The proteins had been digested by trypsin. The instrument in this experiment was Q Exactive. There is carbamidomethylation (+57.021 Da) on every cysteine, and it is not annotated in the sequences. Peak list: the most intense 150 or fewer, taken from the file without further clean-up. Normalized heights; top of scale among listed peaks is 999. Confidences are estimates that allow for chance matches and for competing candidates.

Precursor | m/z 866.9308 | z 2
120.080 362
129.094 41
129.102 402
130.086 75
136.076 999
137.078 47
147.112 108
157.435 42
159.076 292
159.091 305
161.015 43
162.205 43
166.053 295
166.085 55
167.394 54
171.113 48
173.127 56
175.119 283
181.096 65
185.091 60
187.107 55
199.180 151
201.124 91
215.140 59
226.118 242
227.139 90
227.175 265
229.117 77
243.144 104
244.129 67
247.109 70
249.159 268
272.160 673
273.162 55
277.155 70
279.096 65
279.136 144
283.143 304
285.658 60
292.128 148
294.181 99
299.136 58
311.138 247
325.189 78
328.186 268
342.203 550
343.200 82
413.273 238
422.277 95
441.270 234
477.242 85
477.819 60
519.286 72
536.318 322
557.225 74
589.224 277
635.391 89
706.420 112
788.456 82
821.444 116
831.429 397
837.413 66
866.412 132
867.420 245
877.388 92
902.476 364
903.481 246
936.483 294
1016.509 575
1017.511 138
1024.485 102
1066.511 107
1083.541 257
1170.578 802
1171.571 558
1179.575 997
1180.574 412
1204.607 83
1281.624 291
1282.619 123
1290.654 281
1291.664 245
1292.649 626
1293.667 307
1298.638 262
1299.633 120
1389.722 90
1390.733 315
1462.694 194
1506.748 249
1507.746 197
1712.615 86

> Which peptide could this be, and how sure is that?
SALYQSFDDAVNKFK (0.99)

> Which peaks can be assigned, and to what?
immonium F 120.080
y1-H2O 129.102
y1-NH3 130.086
immonium Y 136.076
immonium Y isotope 137.078
y1 147.112
b2 159.076
b3 272.160
b3 isotope 273.162
y2-NH3 277.155
y2 294.181
y3 422.277
y4-NH3 519.286
y4 536.318
y5 635.391
y6 706.420
y7 821.444
y8 936.483
y9-NH3 1066.511
y9 1083.541
y10 1170.578
y11-NH3 1281.624
y11-NH3 isotope 1282.619
y11 1298.638
y11 isotope 1299.633

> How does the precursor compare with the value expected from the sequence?
Taking 866.9307 as the calculated m/z, the error equals +0.1 ppm.